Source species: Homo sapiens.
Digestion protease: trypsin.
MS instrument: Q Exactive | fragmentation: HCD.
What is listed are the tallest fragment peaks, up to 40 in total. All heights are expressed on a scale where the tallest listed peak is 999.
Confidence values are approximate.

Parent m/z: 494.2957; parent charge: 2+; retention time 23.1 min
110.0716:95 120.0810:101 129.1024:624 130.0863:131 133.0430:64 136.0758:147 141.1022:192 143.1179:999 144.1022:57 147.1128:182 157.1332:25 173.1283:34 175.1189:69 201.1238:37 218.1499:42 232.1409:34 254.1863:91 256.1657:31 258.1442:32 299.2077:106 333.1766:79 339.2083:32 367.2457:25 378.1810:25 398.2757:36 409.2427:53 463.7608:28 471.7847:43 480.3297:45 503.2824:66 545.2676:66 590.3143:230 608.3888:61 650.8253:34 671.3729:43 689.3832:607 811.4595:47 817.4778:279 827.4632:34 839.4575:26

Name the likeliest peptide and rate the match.
(+57.02)-IKVSGLGEK (0.85)

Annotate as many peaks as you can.
y1-18 = 129.1024, y1-17 = 130.0863, a1 = 143.1179, y1 = 147.1128, y2-18 = 258.1442, b2 = 299.2077, y3 = 333.1766, b3 = 398.2757, y8^2 = 409.2427, y5 = 503.2824, y6 = 590.3143, y7-18 = 671.3729, y7 = 689.3832, y8 = 817.4778

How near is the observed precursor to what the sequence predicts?
The theoretical m/z is 494.2953, which gives an error of +0.8 ppm.

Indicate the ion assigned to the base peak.
mz=143.1179; ion=a1; description=the first residue (I), charge 1+, minus CO